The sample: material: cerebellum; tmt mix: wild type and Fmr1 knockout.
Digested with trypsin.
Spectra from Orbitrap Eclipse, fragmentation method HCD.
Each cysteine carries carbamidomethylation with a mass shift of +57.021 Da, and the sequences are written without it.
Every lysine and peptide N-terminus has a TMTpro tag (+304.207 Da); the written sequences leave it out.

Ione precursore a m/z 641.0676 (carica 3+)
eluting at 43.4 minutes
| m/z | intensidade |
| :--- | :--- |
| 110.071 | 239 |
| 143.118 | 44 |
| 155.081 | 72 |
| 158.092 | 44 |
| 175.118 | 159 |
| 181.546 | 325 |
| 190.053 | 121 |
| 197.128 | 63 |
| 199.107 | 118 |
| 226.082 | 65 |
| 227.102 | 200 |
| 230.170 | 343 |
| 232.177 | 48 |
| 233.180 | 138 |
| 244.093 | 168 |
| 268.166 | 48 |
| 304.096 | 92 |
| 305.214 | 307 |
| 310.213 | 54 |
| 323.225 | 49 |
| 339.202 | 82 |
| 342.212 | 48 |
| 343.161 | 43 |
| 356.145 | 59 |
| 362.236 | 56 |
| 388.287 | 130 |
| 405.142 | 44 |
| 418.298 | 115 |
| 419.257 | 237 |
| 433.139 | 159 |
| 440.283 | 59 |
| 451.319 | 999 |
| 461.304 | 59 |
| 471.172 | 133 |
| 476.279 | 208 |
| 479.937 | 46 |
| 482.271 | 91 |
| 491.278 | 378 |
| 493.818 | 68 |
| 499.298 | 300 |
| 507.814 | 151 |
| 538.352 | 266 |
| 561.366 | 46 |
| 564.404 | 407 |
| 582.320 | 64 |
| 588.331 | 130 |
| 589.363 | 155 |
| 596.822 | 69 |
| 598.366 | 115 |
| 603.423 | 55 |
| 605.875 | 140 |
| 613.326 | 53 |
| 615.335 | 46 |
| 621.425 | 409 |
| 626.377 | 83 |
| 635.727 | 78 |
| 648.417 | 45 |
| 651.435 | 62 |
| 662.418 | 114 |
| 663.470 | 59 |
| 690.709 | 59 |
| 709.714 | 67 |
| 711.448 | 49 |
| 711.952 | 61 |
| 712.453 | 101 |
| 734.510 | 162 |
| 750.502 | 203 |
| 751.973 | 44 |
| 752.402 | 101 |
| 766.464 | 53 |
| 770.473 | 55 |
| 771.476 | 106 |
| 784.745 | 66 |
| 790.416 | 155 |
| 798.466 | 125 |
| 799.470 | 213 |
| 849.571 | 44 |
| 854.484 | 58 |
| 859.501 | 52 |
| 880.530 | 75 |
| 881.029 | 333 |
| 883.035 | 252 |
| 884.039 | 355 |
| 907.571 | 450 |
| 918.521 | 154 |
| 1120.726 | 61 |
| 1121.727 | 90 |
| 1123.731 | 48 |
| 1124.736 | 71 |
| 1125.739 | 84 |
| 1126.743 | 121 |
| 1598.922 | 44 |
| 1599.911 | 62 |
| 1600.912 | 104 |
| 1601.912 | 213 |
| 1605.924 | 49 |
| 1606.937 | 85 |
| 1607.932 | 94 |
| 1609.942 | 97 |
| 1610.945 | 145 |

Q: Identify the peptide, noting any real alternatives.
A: NYKPVIVPGLGR (very high, 99%)

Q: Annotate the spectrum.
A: y9 907.57 | cleaved tag 305.21 | y5 499.30 | b1 419.26 | y1 175.12 | b3^2 507.81 | b5^2 605.88 | y6 598.37 | b6^2 662.42 | b7^2 isotope 712.45 | y5-NH3 482.27 | b2 582.32 | b7^2 711.95 | y7 711.45 | y1-NH3 158.09 | y11^2 751.97
Looks chimeric with: GEPPLPEEDLSK [z=3] - y1 451.32 | b2 491.28 | y2 538.35 | b3 588.33 | y3 651.44 | y4 766.46 | b5 798.47